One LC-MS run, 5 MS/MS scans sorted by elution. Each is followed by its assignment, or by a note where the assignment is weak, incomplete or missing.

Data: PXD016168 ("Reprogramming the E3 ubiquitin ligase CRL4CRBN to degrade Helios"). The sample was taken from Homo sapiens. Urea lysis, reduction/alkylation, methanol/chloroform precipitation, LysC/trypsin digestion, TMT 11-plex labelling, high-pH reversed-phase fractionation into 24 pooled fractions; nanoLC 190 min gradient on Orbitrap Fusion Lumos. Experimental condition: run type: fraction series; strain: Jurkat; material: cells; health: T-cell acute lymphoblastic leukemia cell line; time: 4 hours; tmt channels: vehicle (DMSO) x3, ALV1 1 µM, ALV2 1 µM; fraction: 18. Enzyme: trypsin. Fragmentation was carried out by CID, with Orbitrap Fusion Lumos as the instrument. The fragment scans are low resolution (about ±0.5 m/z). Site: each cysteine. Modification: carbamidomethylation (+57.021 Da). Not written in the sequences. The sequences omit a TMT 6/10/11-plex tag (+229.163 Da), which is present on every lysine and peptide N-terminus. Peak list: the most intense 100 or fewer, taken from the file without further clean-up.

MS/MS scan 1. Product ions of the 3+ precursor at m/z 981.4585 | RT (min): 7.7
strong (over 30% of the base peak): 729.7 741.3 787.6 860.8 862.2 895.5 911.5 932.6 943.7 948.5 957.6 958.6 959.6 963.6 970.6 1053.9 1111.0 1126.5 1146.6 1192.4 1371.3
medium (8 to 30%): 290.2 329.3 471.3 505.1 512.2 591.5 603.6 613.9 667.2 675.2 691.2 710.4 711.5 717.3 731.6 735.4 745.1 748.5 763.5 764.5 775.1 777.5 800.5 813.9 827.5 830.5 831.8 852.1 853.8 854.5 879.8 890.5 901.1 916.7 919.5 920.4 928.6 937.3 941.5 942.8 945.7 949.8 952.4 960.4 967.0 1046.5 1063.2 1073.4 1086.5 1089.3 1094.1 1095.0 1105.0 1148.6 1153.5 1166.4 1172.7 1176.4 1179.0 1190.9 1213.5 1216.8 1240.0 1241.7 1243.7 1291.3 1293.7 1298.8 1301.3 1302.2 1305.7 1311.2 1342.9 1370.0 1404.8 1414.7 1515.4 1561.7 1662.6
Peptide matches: no confident match

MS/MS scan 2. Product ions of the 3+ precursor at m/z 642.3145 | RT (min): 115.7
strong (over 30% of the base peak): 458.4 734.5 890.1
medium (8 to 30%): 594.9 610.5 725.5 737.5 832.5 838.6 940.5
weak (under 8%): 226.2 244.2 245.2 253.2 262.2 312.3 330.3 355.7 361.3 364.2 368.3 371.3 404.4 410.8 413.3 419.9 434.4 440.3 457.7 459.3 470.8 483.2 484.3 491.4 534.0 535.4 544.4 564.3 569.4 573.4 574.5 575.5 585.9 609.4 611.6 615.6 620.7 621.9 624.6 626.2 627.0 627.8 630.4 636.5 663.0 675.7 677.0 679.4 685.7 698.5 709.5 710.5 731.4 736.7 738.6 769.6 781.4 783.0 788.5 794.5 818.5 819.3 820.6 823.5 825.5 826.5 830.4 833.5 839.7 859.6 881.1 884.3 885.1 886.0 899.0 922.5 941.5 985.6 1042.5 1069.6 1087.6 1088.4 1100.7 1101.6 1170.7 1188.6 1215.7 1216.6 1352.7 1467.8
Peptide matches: none found

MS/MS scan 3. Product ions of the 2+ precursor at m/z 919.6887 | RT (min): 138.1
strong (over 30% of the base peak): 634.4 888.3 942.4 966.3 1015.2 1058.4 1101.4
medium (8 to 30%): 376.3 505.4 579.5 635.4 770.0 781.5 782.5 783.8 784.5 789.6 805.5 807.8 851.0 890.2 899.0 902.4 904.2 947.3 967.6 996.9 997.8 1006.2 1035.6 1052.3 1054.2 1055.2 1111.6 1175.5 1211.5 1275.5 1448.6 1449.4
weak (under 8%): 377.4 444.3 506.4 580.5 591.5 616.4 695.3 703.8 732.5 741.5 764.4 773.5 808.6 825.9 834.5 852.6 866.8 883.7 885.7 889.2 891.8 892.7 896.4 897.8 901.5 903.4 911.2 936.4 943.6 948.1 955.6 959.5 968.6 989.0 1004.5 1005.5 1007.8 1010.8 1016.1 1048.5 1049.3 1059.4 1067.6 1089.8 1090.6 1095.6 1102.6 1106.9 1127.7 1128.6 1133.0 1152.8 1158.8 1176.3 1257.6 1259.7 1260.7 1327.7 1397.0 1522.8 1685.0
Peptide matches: no confident match

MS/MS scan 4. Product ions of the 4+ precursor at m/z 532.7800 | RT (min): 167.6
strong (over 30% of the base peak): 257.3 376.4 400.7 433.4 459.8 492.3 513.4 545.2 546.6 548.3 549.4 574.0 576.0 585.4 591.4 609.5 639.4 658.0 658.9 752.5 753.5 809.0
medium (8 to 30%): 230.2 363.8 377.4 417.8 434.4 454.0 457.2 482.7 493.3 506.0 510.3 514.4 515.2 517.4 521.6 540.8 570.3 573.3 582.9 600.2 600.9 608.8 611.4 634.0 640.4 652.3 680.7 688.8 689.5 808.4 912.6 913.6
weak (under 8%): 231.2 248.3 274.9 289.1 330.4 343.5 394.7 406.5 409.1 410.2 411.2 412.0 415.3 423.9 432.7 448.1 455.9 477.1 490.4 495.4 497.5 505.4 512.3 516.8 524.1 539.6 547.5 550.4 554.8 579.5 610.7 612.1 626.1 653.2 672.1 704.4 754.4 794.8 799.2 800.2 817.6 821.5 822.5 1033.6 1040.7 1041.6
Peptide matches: unassigned

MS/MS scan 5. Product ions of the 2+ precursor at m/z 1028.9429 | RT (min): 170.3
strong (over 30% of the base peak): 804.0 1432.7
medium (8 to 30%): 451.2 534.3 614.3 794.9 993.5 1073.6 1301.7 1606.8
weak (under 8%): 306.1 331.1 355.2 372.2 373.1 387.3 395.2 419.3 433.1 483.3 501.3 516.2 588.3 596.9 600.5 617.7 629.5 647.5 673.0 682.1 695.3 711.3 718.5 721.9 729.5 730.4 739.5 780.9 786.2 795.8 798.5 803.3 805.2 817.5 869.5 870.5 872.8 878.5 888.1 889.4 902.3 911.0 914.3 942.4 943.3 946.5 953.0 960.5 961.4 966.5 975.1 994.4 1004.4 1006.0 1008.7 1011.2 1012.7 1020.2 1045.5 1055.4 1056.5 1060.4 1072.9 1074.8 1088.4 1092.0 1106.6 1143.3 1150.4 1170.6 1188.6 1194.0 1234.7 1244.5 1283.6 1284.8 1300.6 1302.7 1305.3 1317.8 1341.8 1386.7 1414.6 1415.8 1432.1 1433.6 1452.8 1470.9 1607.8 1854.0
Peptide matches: not identified